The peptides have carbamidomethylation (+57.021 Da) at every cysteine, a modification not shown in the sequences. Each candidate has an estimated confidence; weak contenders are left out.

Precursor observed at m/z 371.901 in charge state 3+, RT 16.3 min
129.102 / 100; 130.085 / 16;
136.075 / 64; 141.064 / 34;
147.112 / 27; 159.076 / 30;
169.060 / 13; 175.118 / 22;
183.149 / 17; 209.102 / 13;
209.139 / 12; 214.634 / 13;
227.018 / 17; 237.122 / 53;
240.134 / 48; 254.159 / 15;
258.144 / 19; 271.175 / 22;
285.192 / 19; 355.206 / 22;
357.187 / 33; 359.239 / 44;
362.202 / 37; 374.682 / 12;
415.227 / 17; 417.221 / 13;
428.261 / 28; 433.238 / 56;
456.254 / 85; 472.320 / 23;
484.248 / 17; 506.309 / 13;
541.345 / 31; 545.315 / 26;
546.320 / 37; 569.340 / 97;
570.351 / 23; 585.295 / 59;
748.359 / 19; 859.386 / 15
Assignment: RPYKPIALR
Assignment confidence: 99%
Modified residues: none | Chemical formula: C52H88N16O11 | Calculated mass: 1112.6818 Da | Share of listed intensity explained: 20% | Protein match: Metastasis-associated protein MTA1 (MTA1, Q13330) | Species: Homo sapiens | Neutral mass: 1112.681 Da | Residues whose order the peaks leave open: R1-P2, A7-L8
Matched peaks: 136.08: immonium Y; 359.24: y3; 545.32: b4; 472.32: y4; 271.18: y2-17; 175.12: y1; 285.19: y5^2+; 254.16: b2; 417.22: b3

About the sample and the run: Taxon: Homo sapiens. Sample details: treatment: bait: KAT6A-TIF2 fusion. Digest: trypsin. Setup: Orbitrap Exploris 480, HCD.